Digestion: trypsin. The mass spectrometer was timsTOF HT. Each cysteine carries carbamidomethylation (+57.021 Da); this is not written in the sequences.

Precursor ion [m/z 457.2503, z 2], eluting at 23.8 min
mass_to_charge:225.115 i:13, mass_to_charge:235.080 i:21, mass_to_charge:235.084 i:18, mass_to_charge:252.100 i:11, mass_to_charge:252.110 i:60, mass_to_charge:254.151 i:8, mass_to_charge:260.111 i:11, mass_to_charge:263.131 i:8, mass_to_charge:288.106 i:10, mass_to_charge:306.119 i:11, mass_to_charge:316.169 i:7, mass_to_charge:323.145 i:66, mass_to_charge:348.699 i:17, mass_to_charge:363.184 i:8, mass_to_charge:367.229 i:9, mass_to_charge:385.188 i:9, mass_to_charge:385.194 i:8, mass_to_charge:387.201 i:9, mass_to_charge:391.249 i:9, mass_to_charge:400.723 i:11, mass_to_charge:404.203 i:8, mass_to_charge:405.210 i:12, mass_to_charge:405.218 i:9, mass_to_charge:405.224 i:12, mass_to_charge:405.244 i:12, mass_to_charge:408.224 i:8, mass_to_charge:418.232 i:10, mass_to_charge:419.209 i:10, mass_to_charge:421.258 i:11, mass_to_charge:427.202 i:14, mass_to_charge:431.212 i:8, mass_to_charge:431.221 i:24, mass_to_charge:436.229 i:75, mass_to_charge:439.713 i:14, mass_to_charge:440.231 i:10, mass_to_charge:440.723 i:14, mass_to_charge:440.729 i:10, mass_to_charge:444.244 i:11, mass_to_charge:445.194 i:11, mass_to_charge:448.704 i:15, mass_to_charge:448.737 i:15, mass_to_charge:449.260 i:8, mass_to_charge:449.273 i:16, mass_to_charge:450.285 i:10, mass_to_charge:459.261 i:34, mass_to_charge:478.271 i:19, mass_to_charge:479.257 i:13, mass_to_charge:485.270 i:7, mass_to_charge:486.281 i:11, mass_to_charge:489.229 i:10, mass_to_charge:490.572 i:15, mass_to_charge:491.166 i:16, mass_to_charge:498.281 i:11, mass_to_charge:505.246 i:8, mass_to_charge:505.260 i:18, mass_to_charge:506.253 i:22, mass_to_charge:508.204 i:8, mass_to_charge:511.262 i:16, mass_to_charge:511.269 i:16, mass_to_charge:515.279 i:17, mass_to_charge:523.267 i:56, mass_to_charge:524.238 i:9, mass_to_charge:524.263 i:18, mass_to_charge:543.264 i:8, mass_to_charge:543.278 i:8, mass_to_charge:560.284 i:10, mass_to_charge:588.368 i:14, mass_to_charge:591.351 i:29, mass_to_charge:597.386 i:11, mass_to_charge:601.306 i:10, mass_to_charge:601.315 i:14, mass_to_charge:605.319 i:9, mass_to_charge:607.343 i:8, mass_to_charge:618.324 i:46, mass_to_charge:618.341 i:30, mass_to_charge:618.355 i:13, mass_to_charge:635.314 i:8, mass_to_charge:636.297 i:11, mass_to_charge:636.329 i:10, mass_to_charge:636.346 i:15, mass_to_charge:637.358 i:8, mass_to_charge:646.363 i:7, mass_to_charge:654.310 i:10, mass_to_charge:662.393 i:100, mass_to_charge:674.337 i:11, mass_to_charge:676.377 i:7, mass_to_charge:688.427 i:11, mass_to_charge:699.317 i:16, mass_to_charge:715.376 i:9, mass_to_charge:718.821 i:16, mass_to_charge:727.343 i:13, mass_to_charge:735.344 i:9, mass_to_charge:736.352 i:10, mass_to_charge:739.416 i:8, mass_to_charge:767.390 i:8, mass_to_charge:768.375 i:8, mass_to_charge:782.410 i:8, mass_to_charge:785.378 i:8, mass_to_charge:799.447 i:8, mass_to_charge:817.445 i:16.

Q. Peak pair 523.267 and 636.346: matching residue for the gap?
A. That is a gap of 113.079, so it matches leucine or isoleucine (L/I) (residue mass 113.084).

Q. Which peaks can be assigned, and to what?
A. 235.084 b2-NH3; 252.110 b2; 306.119 b3-NH3; 323.145 b3; 419.209 b4-NH3; 436.229 b4; 448.737 p-NH3 2+; 478.271 y4; 505.246 b5-H2O; 523.267 b5; 591.351 y5; 618.341 b6-H2O; 636.346 b6; 662.393 y6; 767.390 b7; 782.410 y7-NH3; 799.447 y7

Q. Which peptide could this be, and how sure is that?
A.
- NHAISIMK (0.99)